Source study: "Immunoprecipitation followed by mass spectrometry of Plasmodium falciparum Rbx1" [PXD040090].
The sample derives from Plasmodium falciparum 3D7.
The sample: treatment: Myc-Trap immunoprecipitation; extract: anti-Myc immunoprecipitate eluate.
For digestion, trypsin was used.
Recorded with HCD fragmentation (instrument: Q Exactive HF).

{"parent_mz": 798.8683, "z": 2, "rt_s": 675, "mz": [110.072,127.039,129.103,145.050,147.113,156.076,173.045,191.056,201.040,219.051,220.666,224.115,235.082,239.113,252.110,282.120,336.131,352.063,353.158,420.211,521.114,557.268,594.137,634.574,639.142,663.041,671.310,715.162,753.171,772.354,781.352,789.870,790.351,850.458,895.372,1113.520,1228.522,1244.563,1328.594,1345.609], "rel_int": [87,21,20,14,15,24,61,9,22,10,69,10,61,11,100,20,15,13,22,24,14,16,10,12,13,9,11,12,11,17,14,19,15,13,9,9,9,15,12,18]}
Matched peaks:
* 110.07 = imm. H
* 129.10 = y1-H2O
* 147.11 = y1
* 224.12 = a2
* 235.08 = b2-NH3
* 239.11 = int HT
* 252.11 = b2
* 336.13 = b3-NH3
* 353.16 = b3
* 420.21 = y4
* 557.27 = y5
* 671.31 = y6
* 772.35 = y7
* 789.87 = precursor-H2O^2
* 790.35 = precursor-NH3^2
* 1113.52 = y10
* 1244.56 = y11
* 1328.59 = y12-NH3
* 1345.61 = y12
Proposed peptides: {"NHTMNNITNHTGDK": "90%"}
PTMs: none
Mass error: +6.9 ppm
Explained intensity: 56%
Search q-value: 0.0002
Taxon: Plasmodium falciparum
Measured neutral mass: 1595.722 Da